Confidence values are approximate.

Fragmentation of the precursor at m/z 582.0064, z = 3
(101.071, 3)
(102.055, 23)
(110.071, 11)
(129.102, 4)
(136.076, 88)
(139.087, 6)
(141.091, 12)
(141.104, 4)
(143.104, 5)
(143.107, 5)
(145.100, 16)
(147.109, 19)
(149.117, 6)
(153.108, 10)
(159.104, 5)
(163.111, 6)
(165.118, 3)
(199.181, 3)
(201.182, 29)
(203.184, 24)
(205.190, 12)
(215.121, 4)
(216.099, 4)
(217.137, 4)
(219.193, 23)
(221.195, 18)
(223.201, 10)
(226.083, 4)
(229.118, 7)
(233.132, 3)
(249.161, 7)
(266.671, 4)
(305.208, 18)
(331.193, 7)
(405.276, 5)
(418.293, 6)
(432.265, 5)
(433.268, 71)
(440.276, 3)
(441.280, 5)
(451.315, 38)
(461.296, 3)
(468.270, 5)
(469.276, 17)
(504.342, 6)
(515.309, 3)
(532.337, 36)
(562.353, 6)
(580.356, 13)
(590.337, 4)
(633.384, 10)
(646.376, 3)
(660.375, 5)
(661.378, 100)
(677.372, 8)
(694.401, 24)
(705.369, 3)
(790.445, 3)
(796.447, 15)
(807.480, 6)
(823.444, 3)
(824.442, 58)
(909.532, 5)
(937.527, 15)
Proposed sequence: (itraq8)-QVEYLINEK(itraq8) (99%)
Modified residues: an iTRAQ 8-plex tag on the N-terminus and an iTRAQ 8-plex tag on K9
Formula: C65[13C]14H130N18[15N]2O23
Bonds covered: 8 of 8
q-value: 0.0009
Taxon: Capra hircus
Observed mass: 1742.997 Da
Marked peaks:
(101.071, 3) = imm(Q)
(102.055, 23) = imm(E)
(110.071, 11) = ?
(129.102, 4) = ?
(136.076, 88) = imm(Y)
(139.087, 6) = ?
(141.091, 12) = ?
(141.104, 4) = ?
(143.104, 5) = ?
(143.107, 5) = ?
(145.100, 16) = ?
(147.109, 19) = ?
(149.117, 6) = ?
(153.108, 10) = ?
(159.104, 5) = ?
(163.111, 6) = ?
(165.118, 3) = ?
(199.181, 3) = ?
(201.182, 29) = ?
(203.184, 24) = ?
(205.190, 12) = ?
(215.121, 4) = ?
(216.099, 4) = ?
(217.137, 4) = ?
(219.193, 23) = ?
(221.195, 18) = ?
(223.201, 10) = ?
(226.083, 4) = ?
(229.118, 7) = internal VE
(233.132, 3) = ?
(249.161, 7) = ?
(266.671, 4) = ?
(305.208, 18) = whole tag
(331.193, 7) = ?
(405.276, 5) = a1
(418.293, 6) = ?
(432.265, 5) = ?
(433.268, 71) = b1
(440.276, 3) = ?
(441.280, 5) = ?
(451.315, 38) = y1
(461.296, 3) = ?
(468.270, 5) = ?
(469.276, 17) = ?
(504.342, 6) = a2
(515.309, 3) = b2-NH3
(532.337, 36) = b2
(562.353, 6) = y2-H2O
(580.356, 13) = y2
(590.337, 4) = ?
(633.384, 10) = a3
(646.376, 3) = ?
(660.375, 5) = ?
(661.378, 100) = b3
(677.372, 8) = y3-NH3
(694.401, 24) = y3
(705.369, 3) = ?
(790.445, 3) = ?
(796.447, 15) = a4
(807.480, 6) = y4
(823.444, 3) = ?
(824.442, 58) = b4
(909.532, 5) = a5
(937.527, 15) = b5

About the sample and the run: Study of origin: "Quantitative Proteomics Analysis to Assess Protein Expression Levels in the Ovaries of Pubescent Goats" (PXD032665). The sample originates from Capra hircus. Recorded for this sample: strain: Anhui white goat; material: ovary; itraq mix: prepubertal and pubertal ovaries. Digestion protease: trypsin. These spectra were measured on Q Exactive HF.